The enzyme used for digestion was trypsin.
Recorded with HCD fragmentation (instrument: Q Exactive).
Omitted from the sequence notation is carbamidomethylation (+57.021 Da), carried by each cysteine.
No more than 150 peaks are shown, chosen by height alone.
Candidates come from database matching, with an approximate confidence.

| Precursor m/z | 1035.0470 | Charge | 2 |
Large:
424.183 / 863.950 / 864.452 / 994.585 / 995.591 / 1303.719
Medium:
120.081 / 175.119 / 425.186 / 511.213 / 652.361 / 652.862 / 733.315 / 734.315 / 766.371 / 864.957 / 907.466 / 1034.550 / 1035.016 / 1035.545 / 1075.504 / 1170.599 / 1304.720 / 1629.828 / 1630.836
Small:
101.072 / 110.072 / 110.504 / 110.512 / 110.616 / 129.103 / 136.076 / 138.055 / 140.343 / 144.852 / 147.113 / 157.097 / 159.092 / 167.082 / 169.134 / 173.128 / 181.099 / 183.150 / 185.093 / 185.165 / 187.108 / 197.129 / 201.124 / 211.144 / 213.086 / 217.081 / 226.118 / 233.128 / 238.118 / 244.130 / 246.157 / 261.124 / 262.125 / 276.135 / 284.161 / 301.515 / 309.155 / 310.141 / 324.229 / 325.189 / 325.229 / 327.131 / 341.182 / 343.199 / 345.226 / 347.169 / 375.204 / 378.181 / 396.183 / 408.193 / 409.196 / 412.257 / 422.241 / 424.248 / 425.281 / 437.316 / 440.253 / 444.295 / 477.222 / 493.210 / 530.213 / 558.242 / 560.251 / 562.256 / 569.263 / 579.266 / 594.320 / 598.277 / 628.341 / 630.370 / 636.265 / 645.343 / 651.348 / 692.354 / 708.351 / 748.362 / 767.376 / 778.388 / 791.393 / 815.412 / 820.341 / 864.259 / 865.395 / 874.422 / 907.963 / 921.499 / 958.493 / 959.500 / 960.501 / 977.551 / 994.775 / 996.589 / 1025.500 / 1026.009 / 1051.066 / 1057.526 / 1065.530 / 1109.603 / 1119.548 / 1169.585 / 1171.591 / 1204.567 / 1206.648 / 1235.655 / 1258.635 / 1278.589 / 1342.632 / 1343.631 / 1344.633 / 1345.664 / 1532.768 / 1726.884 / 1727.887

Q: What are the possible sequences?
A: VGVSPPGGDPPN(+0.98)PPGLWVVAR
Match confidence: 99%

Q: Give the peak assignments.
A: a2 = 129.103 | b2 = 157.097 | imm W = 159.092 | int(SP-18) = 167.082 | y1 = 175.119 | int(SP) = 185.093 | int(VS) = 187.108 | int(DP) = 213.086 | int(GVS-18) = 226.118 | int(GVS) = 244.130 | y2 = 246.157 | int(VSP) = 284.161 | int(PPGG) = 309.155 | int(DPP) = 310.141 | b4-18 = 325.189 | int(PGGD) = 327.131 | int(GVSP) = 341.182 | b4 = 343.199 | y3 = 345.226 | a5 = 412.257 | b5-18 = 422.241 | int(PPGGD) = 424.183 | int(PPGGD) iso1 = 425.186 | b5 = 440.253 | y4 = 444.295 | b7 = 594.320 | y5 = 630.370 | b8 = 651.348 | y12(2+) = 652.361 | y12(2+) iso1 = 652.862 | b9-18 = 748.362 | b9 = 766.371 | b9 iso1 = 767.376 | y16(2+) = 815.412 | y17(2+) = 863.950 | y17(2+) iso1 = 864.452 | y17(2+) iso2 = 864.957 | y18(2+) = 907.466 | y18(2+) iso1 = 907.963 | y9-17 = 977.551 | y9 = 994.585 | y9 iso1 = 995.591 | y9 iso2 = 996.589 | b12 = 1075.504 | y10 = 1109.603 | y11 = 1206.648 | y12 = 1303.719 | y12 iso1 = 1304.720 | y15 = 1532.768 | y16 = 1629.828 | y16 iso1 = 1630.836 | y17 = 1726.884 | y17 iso1 = 1727.887

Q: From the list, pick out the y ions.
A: y1, y2, y3, y4, y5, y9, y10, y11, y12, y15, y16, y17 and y18.

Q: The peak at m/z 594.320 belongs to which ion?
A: The ion b7 accounts for m/z 594.320: the first 7 residues (VGVSPPG), charge 1+.

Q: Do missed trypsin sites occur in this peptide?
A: No.